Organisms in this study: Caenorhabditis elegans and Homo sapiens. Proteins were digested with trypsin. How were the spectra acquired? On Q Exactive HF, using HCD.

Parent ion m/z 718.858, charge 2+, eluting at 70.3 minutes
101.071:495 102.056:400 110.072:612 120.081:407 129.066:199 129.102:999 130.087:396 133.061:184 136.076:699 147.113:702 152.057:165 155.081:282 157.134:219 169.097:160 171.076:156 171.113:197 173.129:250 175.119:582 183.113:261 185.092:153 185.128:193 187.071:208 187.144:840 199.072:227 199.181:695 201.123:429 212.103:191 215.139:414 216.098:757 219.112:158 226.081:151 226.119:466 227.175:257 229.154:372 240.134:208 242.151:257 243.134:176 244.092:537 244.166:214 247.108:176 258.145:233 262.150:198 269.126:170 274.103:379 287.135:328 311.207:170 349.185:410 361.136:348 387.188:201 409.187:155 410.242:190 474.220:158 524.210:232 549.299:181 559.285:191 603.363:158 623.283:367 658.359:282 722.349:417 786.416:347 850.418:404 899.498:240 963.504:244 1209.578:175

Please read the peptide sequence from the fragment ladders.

Precursor neutral mass is 1435.701 Da (m/z 718.858, charge state 2+).

Series: y; read from: C-terminus; start: water plus a proton (19.018):
y1 175.119: +156.101 = R
y2 262.150: +87.031 = S
y3 409.187: +147.037 = M(+15.99)
y4 524.210: +115.023 = D
y5 623.283: +99.073 = V
y6 722.349: +99.066 = V
y7 850.418: +128.069 = Q
y8 963.504: +113.086 = L/I
Between the last y ion and the whole peptide (MH+): 473.20 = an unread stretch

b ladder, read from the N-terminal end, beginning with a proton (1.007):
b2 201.123: +200.116 = perhaps L/I + S, or T + V (order unknown)
b ion 474.220: +273.097 = perhaps C(+57.02) + L/I, or S + W (order unknown)

That gives [gap 200.116][gap 273.097]LQVVDM(ox)SR; these steps do not settle the rest. L stands for leucine or isoleucine, which have the same mass.

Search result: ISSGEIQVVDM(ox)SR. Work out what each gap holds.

Gap 200.116 -> IS (200.116)
Gap 273.097 -> SGE (273.096)
Its calculated mass is 1435.698 Da, and the precursor gives 1435.701.

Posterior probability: 99%
Peaks accounted for: [(175.119, "y1"), (101.071, "immonium Q"), (201.123, "b2"), (722.349, "y6"), (850.418, "y7"), (102.056, "immonium E"), (623.283, "y5"), (786.416, "y7-CH4SO"), (183.113, "b2-H2O"), (173.129, "a2"), (963.504, "y8"), (899.498, "y8-CH4SO"), (524.210, "y4"), (262.150, "y2"), (559.285, "y5-CH4SO"), (474.220, "b5"), (409.187, "y3")]